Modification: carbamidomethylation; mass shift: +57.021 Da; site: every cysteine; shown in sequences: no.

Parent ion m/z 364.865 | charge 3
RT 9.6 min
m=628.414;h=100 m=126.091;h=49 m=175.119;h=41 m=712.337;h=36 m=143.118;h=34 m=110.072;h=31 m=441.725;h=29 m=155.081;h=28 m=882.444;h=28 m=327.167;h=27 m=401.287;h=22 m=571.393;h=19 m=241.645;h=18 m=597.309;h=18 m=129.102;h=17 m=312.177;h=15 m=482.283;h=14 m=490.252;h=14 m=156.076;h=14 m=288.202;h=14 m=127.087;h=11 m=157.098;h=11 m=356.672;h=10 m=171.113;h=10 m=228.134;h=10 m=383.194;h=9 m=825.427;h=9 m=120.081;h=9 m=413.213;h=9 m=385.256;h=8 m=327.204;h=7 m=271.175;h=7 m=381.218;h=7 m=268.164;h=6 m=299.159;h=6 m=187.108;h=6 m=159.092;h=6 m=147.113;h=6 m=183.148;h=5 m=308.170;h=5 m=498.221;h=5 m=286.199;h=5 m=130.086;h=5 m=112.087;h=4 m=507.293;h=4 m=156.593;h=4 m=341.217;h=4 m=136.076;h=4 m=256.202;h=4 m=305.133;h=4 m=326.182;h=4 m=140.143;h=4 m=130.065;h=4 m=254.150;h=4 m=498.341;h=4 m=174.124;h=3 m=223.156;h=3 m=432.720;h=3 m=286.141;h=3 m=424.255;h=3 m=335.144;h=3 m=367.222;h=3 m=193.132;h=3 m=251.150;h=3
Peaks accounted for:
126.091,Imm-K(ac)-NH3
175.119,y1
712.337,y5
143.118,Imm-K(ac)
110.072,Imm-H
441.725,y7++
882.444,y7
327.167,y8+++
241.645,y3++
597.309,y4
312.177,y2
482.283,y3
490.252,y8++
356.672,y5++
383.194,internal PGLD
825.427,y6
413.213,y6++
268.164,b3
299.159,y4++
183.148,a2
498.221,internal PGLDD
112.087,Imm-R-NH3
156.593,y2++
432.720,y7-H2O++
286.141,internal GLD
193.132,b2-H2O
Call: LPGLDDK[Acetyl]HR (very high, 99%)
Mods: acetylation on K7; Molecular formula: C47H77N15O15; Theoretical neutral mass: 1091.5724 Da; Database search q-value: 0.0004; Organism: Streptomyces coelicolor; Neutral mass: 1091.573 Da; Stretches of unproven order: none

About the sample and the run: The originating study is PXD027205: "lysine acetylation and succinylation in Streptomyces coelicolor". The sample analysed here came from Streptomyces coelicolor. Sample conditions: strain: M145; material: mycelium cells; medium: TSB with 50 mM glucose; time: log phase, 2 days. The digesting enzyme was trypsin. MS/MS on Q Exactive HF-X, fragmentation by HCD.